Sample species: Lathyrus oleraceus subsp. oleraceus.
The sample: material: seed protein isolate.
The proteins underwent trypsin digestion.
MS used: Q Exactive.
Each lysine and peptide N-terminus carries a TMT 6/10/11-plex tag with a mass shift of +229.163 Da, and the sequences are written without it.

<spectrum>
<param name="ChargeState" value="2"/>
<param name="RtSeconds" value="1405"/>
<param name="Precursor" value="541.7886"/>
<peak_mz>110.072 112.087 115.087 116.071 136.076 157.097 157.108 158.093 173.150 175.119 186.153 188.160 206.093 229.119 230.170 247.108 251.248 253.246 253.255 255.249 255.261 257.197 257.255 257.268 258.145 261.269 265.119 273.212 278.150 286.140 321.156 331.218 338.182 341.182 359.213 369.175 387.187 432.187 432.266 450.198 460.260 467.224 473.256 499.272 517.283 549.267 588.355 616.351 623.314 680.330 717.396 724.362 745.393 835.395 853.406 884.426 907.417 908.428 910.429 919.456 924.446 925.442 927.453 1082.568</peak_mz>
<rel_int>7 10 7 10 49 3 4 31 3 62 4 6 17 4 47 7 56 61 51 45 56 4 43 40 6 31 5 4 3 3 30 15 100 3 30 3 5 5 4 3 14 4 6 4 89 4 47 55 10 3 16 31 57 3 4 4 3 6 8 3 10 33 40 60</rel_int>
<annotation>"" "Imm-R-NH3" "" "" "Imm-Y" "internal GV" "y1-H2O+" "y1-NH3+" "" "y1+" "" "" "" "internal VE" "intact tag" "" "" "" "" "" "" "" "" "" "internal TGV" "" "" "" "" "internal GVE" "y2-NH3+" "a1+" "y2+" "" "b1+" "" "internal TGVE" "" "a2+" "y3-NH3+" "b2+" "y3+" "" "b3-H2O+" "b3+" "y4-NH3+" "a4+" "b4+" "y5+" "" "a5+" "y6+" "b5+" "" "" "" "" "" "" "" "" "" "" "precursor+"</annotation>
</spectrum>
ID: ETGVEYR 99%
Mods: only the fixed ones
Theoretical neutral mass: 1081.5607 Da
Precursor mass error: +1.8 ppm
Bond coverage: 6 of 6
Organism: Pisum sativum
Order not shown by the fragments: none